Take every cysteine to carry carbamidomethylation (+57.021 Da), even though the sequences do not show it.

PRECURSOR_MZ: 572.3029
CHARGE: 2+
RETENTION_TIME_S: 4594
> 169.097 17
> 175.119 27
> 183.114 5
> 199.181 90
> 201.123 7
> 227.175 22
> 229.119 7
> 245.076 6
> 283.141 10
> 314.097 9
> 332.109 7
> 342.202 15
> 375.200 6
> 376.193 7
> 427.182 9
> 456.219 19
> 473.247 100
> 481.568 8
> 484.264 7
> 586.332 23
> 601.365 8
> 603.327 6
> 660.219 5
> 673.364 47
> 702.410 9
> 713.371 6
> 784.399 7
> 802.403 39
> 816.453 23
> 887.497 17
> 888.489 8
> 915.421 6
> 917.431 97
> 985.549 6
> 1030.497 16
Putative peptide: LLDESLPSNR [99%]
Chemical formula: C48H82N14O18 | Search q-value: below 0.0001 | Protein match: Dienelactone hydrolase family protein (PA2682, Q9I0F6) | Taxon: Pseudomonas aeruginosa
Labelled peaks:
mz,ion
175.119,y1
183.114,int SL-H2O
199.181,a2
201.123,int SL
227.175,b2
229.119,int LD
245.076,int DE
314.097,int DES-H2O
332.109,int DES
342.202,b3
376.193,y3
456.219,y4-NH3
473.247,y4
586.332,y5
673.364,y6
784.399,y7-H2O
802.403,y7
917.431,y8

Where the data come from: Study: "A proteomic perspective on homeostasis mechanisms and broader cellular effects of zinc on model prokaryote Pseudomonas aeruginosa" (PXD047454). The specimen is from Pseudomonas aeruginosa PAO1. Recorded for this sample: material: cells; medium: M9 minimal medium; time: 16 h (mid-log phase). Protease used: trypsin. The experiment used Q Exactive as its mass spectrometer.